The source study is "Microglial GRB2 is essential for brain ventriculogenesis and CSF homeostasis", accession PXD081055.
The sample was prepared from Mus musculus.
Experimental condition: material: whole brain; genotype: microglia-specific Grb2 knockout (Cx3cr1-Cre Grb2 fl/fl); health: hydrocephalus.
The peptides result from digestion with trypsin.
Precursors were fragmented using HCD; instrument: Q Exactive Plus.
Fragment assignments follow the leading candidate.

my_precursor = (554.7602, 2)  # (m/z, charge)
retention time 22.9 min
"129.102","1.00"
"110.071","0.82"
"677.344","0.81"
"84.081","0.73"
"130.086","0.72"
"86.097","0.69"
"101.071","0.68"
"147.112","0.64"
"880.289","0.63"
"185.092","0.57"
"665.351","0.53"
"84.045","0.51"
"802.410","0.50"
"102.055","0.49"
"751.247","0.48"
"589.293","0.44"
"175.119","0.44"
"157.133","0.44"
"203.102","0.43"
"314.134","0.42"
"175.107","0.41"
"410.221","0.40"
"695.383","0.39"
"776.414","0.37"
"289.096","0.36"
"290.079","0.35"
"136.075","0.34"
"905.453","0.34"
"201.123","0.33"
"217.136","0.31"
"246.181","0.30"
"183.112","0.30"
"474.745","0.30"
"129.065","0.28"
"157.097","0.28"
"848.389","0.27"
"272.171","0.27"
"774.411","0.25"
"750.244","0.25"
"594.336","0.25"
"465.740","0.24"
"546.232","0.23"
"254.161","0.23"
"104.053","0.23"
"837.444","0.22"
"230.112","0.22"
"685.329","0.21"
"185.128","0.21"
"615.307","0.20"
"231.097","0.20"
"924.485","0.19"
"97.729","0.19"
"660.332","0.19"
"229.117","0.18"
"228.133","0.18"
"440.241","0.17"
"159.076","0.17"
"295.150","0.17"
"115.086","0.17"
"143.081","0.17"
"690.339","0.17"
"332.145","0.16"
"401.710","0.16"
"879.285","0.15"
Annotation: Q-NH3 immonium (84.045); Q immonium (101.071); H immonium (110.071); b2 (254.161); y2-H2O (289.096); y2-NH3 (290.079); b6++ (401.710); b3 (440.241); b7++ (465.740); b5 (665.351); a6 (774.411); b6 (802.410)
Leading candidate: RPWPQHQC[Carbamidomethyl]
Assignment confidence: possible
Close rivals: none found
Neutral mass: 1107.506 Da